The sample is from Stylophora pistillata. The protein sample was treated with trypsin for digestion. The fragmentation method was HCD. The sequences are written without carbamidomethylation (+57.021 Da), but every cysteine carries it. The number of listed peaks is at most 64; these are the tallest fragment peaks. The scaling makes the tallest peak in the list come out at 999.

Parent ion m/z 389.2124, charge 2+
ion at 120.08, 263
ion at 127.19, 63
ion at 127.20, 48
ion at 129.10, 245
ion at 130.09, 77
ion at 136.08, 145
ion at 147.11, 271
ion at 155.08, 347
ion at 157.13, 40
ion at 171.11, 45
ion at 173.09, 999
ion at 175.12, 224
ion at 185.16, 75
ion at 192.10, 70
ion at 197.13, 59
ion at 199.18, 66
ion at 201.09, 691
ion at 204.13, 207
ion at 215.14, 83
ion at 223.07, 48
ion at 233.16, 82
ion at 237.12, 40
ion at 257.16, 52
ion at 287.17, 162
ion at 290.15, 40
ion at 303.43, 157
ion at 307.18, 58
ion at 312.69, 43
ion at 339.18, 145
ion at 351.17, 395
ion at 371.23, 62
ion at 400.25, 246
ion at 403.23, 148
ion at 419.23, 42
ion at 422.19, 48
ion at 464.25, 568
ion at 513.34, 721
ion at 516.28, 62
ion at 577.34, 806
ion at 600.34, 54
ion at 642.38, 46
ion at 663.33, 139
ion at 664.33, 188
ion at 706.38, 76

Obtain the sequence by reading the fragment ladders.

The precursor at m/z 389.2124 with charge 2+ has a neutral mass of 776.410 Da.

Reading the y ions from the C-terminus, with water plus a proton (19.018) as the start:
y1 147.11: +128.09 = K
y2 204.13: +57.02 = G
y3 351.17: +147.04 = M(+15.99)
y4 464.25: +113.08 = L/I
y5 577.34: +113.09 = L/I
y6 706.38: +129.04 = E
Remaining mass between the last y ion and MH+: 71.04 = A

Spectrum assigned to AEILM(ox)GK (calc. 776.410 Da). Caveat: nothing in these steps tells L from I.

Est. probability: 0.99
Fragment ions:
ion	m/z
y(1)-H2O	129.10
y(1)-NH3	130.09
y(1)	147.11
a(2)	173.09
b(2)	201.09
y(2)	204.13
y(3)-CH4SO	287.17
y(3)	351.17
y(4)-CH4SO	400.25
y(4)	464.25
y(5)-CH4SO	513.34
y(5)	577.34
y(6)-CH4SO	642.38
y(6)	706.38